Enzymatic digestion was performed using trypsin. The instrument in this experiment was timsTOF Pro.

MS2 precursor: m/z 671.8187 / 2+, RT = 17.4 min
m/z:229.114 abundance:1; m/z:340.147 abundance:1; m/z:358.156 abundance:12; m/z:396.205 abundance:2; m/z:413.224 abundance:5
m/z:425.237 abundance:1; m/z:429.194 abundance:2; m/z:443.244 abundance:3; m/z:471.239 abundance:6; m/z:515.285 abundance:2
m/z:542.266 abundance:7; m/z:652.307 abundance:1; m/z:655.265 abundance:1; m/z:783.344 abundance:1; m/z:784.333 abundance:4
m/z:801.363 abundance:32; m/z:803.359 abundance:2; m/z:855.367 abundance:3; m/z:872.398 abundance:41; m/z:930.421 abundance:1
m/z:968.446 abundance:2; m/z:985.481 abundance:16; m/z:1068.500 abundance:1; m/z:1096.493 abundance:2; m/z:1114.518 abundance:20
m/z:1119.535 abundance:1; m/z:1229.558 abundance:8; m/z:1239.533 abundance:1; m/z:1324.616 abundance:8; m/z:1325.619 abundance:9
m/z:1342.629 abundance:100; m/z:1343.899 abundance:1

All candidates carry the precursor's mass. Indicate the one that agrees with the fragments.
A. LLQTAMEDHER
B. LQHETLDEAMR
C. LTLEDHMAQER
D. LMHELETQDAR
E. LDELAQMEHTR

Answer: E
Compare the matched b and y ions: 1 for A, 1 for B, 1 for C, 1 for D and 11 for E.

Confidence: 99%
Explained peaks: precursor 1342.63; y7 872.40; y6 801.36; y9 1114.52; y8 985.48; b3 358.16; y10 1229.56; y4 542.27; b4 471.24; y3 413.22; y6-NH3 784.33; y7-NH3 855.37; a4 443.24; y8-NH3 968.45; int. DELA 429.19; y9-H2O 1096.49; y3-NH3 396.21; y6-H2O 783.34; b2 229.11; b3-H2O 340.15; b8 930.42